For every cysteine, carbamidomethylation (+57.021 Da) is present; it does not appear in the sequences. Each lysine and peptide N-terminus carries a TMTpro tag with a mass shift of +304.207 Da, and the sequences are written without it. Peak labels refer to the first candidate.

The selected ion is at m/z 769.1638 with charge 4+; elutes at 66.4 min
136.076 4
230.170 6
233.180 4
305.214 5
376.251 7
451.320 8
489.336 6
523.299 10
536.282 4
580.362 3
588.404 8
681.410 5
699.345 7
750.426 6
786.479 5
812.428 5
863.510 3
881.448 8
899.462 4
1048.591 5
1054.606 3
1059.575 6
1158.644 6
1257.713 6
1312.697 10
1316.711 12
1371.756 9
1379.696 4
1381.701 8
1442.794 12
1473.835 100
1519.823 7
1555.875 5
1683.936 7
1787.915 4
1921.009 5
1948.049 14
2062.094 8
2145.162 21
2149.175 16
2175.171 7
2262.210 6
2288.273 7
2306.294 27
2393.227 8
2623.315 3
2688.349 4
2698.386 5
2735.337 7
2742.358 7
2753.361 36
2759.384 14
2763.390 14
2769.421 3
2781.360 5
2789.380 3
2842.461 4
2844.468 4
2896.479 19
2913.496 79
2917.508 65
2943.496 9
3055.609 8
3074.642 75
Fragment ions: imm. Y 136.076; whole tag 305.214; b1 376.251; y1 451.320; b2 536.282; y2 580.362; y3 681.410; b3 699.345; b4 812.428; b5-H2O 881.448; b5 899.462; b11 1921.009; y11 1948.049; y12 2062.094; y13 2175.171; y14 2262.210; b15 2393.227; b17 2623.315; y17 2698.386
First choice: ACYLSINPQKDETLETEK, carrying a sodium ion in place of a proton (+21.982 Da) at an undetermined site - possible
Measured neutral mass: 3072.626 Da

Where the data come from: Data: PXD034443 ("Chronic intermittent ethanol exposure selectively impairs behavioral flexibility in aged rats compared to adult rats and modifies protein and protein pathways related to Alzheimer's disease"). The sample was prepared from Rattus norvegicus. Sample details: material: hippocampus; time: aged (70 weeks old at start); tmt mix: ethanol gavage and water gavage rats; fraction: 4. Proteins were digested with trypsin. Acquired on Q Exactive HF.